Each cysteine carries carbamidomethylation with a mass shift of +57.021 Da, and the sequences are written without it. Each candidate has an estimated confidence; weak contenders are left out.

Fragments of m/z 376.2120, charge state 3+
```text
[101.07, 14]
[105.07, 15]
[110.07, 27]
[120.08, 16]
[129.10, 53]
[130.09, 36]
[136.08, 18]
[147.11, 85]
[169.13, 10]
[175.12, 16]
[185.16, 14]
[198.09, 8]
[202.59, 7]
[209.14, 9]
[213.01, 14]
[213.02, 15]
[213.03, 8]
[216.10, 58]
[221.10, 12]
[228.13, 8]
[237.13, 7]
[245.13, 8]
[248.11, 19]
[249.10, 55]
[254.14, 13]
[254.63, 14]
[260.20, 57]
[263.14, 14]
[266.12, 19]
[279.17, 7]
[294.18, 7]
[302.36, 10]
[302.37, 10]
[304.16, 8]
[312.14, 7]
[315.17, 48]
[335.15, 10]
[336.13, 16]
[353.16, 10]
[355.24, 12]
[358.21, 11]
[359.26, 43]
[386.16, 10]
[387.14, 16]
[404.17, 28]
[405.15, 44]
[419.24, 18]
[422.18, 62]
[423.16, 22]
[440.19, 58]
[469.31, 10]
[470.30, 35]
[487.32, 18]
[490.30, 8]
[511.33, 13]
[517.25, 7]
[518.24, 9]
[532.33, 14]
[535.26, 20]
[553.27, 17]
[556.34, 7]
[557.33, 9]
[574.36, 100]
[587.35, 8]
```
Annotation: a1 101.07 | imm H 110.07 | y1-H2O 129.10 | y1-NH3 130.09 | y1 147.11 | int SQ-H2O 198.09 | int SQ 216.10 | int QV 228.13 | b2-H2O 248.11 | b2-NH3 249.10 | y2 260.20 | b2 266.12 | y5-NH3^2 279.17 | b6-NH3^2 312.14 | int SQV 315.17 | b3-H2O 335.15 | b3-NH3 336.13 | b3 353.16 | y3 359.26 | b4-H2O 422.18 | b4-NH3 423.16 | b4 440.19 | y4-H2O 469.31 | y4-NH3 470.30 | y4 487.32 | b5-H2O 535.26 | b5 553.27 | y5-H2O 556.34 | y5-NH3 557.33 | y5 574.36
Best match: QHSSISQVIK (confidence 0.99)
PTMs: none
Elemental formula: C48H83N15O16
Calculated monoisotopic mass: 1125.6142 Da
Precursor mass error: -0.0 ppm
Share of listed intensity explained: 68%
Bond coverage: 8 of 9
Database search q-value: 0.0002
Measured neutral mass: 1125.614 Da
Cleavage: one end was not made by the enzyme
Order not fixed by the main ion series: Q1-H2

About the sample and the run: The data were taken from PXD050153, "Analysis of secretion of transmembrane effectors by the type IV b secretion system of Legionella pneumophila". Sample from Legionella pneumophila. Enzymatic digestion was performed using trypsin. Fragment spectra were generated by HCD and measured on Q Exactive.